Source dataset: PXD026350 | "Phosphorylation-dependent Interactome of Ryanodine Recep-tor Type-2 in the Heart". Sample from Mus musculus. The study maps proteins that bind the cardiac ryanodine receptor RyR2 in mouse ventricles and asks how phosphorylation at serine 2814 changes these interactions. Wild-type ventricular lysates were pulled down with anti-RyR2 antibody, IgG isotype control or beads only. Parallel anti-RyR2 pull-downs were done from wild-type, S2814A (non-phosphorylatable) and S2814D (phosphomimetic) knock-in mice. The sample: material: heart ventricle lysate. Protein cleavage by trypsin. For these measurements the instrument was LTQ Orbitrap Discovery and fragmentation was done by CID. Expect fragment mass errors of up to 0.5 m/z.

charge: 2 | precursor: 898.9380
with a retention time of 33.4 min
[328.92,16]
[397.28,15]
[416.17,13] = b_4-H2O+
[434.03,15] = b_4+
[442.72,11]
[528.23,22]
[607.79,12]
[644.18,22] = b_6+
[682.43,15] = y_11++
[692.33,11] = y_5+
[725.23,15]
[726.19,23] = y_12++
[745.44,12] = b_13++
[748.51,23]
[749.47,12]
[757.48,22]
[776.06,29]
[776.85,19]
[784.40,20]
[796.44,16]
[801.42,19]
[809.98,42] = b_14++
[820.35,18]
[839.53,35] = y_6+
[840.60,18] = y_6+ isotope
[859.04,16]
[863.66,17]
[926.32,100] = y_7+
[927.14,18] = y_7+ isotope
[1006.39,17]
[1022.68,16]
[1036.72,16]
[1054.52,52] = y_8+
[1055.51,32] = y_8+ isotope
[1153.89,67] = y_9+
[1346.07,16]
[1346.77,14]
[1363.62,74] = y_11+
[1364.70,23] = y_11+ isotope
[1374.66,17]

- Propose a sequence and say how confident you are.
  (+57.02)-TSTSPIVKSFNRNEC(+57.02)
Est. probability: 90%

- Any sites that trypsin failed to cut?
  Missed cleavages: 2; C-terminal to K8 and R12.